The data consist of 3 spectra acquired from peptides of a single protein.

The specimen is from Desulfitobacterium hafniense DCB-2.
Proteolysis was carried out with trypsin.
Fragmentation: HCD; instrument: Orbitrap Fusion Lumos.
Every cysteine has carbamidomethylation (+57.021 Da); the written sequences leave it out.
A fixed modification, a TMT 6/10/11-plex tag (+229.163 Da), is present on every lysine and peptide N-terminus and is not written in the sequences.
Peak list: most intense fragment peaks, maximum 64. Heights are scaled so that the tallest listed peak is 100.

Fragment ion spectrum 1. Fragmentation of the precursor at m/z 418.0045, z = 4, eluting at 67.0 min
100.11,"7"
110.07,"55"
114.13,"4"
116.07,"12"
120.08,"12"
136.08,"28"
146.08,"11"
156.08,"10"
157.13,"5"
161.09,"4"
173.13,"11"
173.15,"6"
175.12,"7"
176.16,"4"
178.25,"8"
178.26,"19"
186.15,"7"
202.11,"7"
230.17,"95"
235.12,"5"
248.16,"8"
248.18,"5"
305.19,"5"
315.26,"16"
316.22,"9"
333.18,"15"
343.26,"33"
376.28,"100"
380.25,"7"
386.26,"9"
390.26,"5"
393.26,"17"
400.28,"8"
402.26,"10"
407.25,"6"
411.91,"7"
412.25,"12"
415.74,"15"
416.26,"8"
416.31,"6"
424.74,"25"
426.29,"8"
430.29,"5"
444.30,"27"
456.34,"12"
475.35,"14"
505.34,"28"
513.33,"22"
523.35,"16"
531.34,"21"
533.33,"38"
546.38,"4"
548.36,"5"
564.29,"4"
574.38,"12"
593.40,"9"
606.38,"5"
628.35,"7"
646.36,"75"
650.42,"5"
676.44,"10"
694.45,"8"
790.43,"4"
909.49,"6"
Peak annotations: y1 (376.28); y2 (475.35); y3 (546.38); b1 (343.26); b2 (456.34); b3 (593.40); b4 (694.45); b5 2+ (416.26); b4-H2O (676.44); b5-H2O 2+ (407.25); a1 (315.26); H immonium (110.07); Y immonium (136.08); tag ion (230.17)
Leading candidate: LLHTHYEAVK 0.99

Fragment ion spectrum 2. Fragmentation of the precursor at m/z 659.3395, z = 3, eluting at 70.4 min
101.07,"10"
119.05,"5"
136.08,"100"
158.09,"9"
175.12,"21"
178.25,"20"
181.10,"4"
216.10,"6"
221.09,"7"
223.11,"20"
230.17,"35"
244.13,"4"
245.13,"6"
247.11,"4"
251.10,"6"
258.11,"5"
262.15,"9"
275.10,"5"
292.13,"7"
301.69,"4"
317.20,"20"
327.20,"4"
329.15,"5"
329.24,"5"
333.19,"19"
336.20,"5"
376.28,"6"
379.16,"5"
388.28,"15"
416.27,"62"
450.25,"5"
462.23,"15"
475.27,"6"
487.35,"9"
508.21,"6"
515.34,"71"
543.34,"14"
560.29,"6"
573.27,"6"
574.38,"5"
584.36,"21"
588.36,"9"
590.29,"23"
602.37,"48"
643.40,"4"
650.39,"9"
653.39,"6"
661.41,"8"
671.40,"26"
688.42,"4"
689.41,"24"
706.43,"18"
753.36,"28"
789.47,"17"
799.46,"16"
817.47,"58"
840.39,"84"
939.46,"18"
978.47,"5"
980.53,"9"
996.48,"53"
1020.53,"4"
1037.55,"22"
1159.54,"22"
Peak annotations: y1 (175.12); y2 (262.15); y3 (333.19); y4 (462.23); y5 (590.29); y6 (753.36); y7 (840.39); y8 (939.46); y9 (996.48); y10 (1159.54); b1 (317.20); b2 (416.27); b3 (515.34); b4 (602.37); b5 (689.41); b6 (817.47); b7 (980.53); b8 (1037.55); y1-NH3 (158.09); y2-NH3 (245.13); y4-NH3 2+ (223.11); y5-NH3 (573.27); y9-H2O (978.47); b4-H2O (584.36); b5-H2O (671.40); b6-H2O (799.46); b8-NH3 (1020.53); a2 (388.28); a3 (487.35); a4 (574.38); a5 (661.41); a6 (789.47); int SQ (216.10); int YG (221.09); int GVS (244.13); int SY (251.10); int QE (258.11); int QY (292.13); int QEA (329.15); int SQY (379.16); int SYQE (508.21); Q immonium (101.07); Y immonium (136.08); tag ion (230.17)
Leading candidate: SVVSSQYGVSYQEASR 0.99

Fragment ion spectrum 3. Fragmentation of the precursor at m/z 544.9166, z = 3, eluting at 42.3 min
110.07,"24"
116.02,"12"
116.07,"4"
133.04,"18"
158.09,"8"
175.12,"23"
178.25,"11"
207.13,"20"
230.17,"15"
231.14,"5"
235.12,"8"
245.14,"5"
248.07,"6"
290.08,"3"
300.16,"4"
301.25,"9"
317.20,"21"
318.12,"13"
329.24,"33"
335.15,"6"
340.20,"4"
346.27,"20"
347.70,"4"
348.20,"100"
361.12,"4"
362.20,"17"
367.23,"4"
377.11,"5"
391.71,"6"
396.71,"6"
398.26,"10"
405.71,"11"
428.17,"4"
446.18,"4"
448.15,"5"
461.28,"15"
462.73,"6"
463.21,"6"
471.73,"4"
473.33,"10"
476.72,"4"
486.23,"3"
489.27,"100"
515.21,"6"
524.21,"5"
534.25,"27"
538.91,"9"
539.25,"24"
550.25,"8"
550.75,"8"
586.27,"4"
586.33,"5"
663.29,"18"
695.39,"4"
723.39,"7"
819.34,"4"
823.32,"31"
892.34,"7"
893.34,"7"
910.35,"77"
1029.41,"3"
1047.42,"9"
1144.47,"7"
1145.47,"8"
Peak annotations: y1 (175.12); y2 (335.15); y3 (463.21); y4 (534.25); y5 (663.29); y6 (823.32); y7 (910.35); y8 (1047.42); y8 2+ (524.21); y9 (1144.47); b1 (329.24); b2 (489.27); b3 (586.33); b4 (723.39); b4 2+ (362.20); b5 2+ (405.71); b7 2+ (550.25); y1-NH3 (158.09); y2-NH3 (318.12); y3-NH3 (446.18); y7-H2O (892.34); y8-H2O (1029.41); y8-H2O 2+ (515.21); b5-H2O 2+ (396.71); b6-H2O 2+ (476.72); a1 (301.25); a2 (461.28); a4 (695.39); parent-H2O 3+ (538.91); int PH-CO (207.13); int PH (235.12); int SC (248.07); int CE (290.08); int CEA (361.12); int SCE (377.11); int SCEA (448.15); H immonium (110.07); C(cam) immonium (133.04); tag ion (230.17); b7 2+ isotope (550.75); y9 isotope (1145.47)
Leading candidate: VCPHSCEAQCR 0.99

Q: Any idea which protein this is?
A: Hydrogenase, Fe-only (Dhaf_2037, B8FRF9).

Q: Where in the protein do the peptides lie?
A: VCPHSCEAQCR (155-165), SVVSSQYGVSYQEASR (717-732), LLHTHYEAVK (1045-1054).

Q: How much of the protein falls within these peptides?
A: Residues covered: 37; residues in the protein: 1150; coverage: 3%.